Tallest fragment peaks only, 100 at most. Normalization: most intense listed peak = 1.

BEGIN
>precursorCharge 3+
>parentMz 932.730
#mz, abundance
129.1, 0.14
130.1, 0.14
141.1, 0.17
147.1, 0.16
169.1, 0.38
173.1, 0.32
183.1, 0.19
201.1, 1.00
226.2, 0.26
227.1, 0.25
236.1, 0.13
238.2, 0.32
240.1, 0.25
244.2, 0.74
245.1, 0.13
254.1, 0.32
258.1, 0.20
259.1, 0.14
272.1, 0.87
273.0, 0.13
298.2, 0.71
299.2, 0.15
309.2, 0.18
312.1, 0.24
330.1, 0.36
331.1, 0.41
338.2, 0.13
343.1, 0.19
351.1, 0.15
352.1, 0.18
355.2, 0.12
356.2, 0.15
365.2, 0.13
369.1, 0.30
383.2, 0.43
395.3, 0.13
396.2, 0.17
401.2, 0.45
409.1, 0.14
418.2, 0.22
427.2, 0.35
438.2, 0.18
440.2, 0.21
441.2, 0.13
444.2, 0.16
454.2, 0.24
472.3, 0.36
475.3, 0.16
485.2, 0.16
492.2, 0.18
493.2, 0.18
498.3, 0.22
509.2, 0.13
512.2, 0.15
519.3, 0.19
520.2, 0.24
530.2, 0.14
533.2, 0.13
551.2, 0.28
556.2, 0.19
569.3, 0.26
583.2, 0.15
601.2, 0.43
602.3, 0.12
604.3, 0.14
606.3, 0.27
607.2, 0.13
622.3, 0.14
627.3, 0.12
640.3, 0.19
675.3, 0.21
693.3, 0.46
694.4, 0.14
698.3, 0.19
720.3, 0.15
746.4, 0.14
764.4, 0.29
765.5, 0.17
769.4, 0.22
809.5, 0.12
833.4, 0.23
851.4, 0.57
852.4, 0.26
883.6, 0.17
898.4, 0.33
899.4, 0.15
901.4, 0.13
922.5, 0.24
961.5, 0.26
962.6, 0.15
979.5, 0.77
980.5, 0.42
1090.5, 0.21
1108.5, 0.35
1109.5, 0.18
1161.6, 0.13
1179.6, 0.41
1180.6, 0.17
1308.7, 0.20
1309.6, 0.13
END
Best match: EAAEAEPAEPSS[+79.9663]PAAEAEGASASSTSSPK
Probability: 0.70
Alternative assignments: EAAEAEPAEPS[+79.9663]SPAAEAEGASASSTSSPK, probability 0.25
The site of the modification is ambiguous.
Protein match: Myristoylated alanine-rich C-kinase substrate (Marcks, P26645)
Residues: 102-130
Species: Mus musculus
What each peak is, taking the likeliest candidate: 201.1 = b2, 272.1 = b3, 979.5 = y11, 244.2 = y2, 851.4 = y9, 693.3 = y7, 401.2 = b4, 383.2 = b4-H2O or y8^2, 601.2 = b6, 980.5 = y11 iso1, 1179.6 = y13, 331.1 = y3, 472.3 = b5, 1108.5 = y12, 898.4 = b9, 254.1 = b3-H2O, 173.1 = a2, 764.4 = y8, 606.3 = y6, 852.4 = y9 iso1, 961.5 = y11-H2O, 226.2 = y2-H2O, 454.2 = b5-H2O, 922.5 = y10, 833.4 = y9-H2O, 418.2 = y4, 769.4 = b8, 1090.5 = y12-H2O or b24-H3PO4^2, 675.3 = y7-H2O, 1308.7 = y14, 519.3 = y5, 183.1 = b2-H2O, 698.3 = b7, 1109.5 = y12 iso1, 765.5 = y8 iso1, 1180.6 = y13 iso1, 147.1 = y1, 444.2 = a5, 899.4 = b9 iso1, 583.2 = b6-H2O, 962.6 = y11-H2O iso1, 746.4 = y8-H2O, 694.4 = y7 iso1, 129.1 = y1-H2O, 1161.6 = y13-H2O, 901.4 = y19^2, 607.2 = y6 iso1, 1309.6 = y14 iso1, 809.5 = b16^2, 602.3 = b6 iso1

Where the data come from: The sample material stems from Mus musculus. The data come from Orbitrap Fusion Lumos. Fragment m/z values are accurate only to about 0.5.